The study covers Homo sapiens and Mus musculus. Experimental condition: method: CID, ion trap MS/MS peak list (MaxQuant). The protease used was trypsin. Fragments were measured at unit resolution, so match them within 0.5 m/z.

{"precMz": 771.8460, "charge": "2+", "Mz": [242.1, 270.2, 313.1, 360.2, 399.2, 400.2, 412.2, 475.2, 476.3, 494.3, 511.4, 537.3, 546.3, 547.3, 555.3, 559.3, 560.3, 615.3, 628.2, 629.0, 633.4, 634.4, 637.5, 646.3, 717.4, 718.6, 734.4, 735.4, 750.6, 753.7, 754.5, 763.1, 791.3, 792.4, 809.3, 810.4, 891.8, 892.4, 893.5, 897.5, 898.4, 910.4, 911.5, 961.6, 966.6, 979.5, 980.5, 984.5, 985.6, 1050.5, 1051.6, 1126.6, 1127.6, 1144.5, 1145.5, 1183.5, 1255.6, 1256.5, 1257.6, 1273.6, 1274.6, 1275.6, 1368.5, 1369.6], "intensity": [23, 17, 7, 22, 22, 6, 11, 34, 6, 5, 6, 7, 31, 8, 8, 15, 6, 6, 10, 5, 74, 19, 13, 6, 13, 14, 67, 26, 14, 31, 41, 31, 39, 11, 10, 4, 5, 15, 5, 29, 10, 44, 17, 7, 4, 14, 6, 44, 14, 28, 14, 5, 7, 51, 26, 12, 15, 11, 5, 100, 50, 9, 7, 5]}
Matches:
1) [Carbamidomethyl]-VIEC[Carbamidomethyl]SYTSADGQR - 0.70
Neutral mass: 1541.677 Da
Ion assignments: 360.2 is y3, 475.2 is y4, 546.3 is y5, 633.4 is y6, 734.4 is y7, 897.5 is y8, 984.5 is y9, 1144.5 is y10, 1273.6 is y11, 637.5 is y11++, 270.2 is b2, 399.2 is b3, 559.3 is b4, 646.3 is b5, 809.3 is b6, 910.4 is b7, 1183.5 is b10, 1368.5 is b12, 615.3 is y6-H2O, 1126.6 is y10-H2O, 1255.6 is y11-H2O, 791.3 is b6-H2O, 892.4 is b7-H2O, 979.5 is b8-H2O, 1050.5 is b9-H2O, 242.1 is a2, 628.2 is b5-H2O or y11-H2O++, 763.1 is precursor-H2O++, 400.2 is b3 iso1, 476.3 is y4 iso1, 547.3 is y5 iso1, 560.3 is b4 iso1, 634.4 is y6 iso1, 735.4 is y7 iso1, 792.4 is b6-H2O iso1, 810.4 is b6 iso1, 893.5 is b7-H2O iso1, 898.4 is y8 iso1, 911.5 is b7 iso1, 980.5 is b8-H2O iso1, 985.6 is y9 iso1, 1051.6 is b9-H2O iso1, 1145.5 is y10 iso1, 1274.6 is y11 iso1